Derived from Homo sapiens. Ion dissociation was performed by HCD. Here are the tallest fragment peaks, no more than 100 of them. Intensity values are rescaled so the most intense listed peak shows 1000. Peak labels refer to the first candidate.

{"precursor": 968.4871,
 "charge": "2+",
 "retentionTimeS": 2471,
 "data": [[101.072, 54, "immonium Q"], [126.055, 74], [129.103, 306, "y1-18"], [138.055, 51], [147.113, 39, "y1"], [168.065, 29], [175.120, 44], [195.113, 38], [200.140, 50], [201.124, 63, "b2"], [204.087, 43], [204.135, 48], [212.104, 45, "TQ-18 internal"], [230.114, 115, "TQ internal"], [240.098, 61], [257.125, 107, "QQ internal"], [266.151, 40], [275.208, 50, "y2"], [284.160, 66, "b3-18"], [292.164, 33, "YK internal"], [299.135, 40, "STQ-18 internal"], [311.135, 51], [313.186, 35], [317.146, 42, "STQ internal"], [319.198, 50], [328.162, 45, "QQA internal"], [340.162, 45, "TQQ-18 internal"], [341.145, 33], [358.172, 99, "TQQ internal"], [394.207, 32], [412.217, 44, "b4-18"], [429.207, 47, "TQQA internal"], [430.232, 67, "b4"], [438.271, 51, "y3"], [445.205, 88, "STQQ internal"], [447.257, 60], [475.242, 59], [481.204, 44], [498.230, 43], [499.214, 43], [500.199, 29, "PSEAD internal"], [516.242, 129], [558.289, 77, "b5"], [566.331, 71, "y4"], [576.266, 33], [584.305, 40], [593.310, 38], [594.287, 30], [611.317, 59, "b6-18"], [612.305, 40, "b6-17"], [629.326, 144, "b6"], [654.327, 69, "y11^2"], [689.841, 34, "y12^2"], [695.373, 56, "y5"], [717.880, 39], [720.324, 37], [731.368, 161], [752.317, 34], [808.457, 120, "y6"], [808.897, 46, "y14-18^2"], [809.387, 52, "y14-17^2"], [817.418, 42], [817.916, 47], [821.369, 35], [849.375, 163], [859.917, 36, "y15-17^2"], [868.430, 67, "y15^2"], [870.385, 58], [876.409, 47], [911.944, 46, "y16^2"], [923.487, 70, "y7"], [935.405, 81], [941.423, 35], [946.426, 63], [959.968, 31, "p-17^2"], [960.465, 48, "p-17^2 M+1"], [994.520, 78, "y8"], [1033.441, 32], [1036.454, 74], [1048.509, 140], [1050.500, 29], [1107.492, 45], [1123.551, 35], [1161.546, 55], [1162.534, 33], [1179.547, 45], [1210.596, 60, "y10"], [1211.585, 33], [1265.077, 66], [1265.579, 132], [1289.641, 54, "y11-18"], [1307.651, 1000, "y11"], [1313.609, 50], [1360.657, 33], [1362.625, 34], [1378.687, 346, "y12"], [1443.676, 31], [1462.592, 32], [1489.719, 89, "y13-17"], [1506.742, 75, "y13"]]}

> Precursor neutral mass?
1934.960 Da, where the mass equals 2 times (m/z − 1.00728).

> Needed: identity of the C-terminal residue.
Lysine, written K.

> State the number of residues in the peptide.
Its length is 17 residues.

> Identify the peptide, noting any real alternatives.
ISTQQAPSEADLEQYKK, 99%

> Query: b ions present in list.
b2, b4, b5 and b6.

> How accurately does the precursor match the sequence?
From the calculated m/z, 968.4865, an error of +0.6 ppm follows.

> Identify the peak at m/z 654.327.
You are looking at y11^2 at m/z 654.327, which corresponds to the last 11 residues (PSEADLEQYKK), charge 2+.